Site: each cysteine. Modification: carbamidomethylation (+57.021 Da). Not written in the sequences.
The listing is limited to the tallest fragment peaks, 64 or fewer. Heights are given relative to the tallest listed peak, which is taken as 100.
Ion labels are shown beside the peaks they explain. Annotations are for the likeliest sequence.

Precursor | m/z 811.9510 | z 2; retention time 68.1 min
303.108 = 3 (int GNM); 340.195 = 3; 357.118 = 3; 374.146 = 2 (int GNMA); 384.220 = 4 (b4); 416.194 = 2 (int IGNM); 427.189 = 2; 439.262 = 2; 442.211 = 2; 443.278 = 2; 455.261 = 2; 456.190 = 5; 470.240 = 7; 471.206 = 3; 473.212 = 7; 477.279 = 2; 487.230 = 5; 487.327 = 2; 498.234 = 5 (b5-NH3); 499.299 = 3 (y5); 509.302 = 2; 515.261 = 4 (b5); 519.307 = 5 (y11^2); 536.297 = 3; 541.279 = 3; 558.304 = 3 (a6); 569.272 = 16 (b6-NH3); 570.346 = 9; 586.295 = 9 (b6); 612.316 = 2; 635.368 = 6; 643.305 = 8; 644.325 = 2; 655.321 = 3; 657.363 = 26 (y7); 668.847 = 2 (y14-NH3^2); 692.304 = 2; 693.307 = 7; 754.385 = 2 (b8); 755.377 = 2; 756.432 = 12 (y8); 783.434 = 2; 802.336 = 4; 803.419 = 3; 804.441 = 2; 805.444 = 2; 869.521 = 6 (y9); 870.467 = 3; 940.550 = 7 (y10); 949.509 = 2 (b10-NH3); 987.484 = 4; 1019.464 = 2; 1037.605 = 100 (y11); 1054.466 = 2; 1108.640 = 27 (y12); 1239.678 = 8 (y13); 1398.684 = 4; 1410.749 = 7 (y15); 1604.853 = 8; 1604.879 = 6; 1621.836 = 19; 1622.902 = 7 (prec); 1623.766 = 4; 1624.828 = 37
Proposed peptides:
#1 VIGNMAPALVSAGPGLR, 99%
PTMs: none | Molecular formula: C71H123N21O20S | Precursor mass error: -6.1 ppm | Share of listed intensity explained: 57% | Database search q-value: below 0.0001

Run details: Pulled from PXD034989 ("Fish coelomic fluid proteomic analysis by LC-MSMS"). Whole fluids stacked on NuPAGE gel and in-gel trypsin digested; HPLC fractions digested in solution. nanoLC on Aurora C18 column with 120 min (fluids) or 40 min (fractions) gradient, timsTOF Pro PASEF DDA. Cleavage enzyme: trypsin. Measured on timsTOF Pro.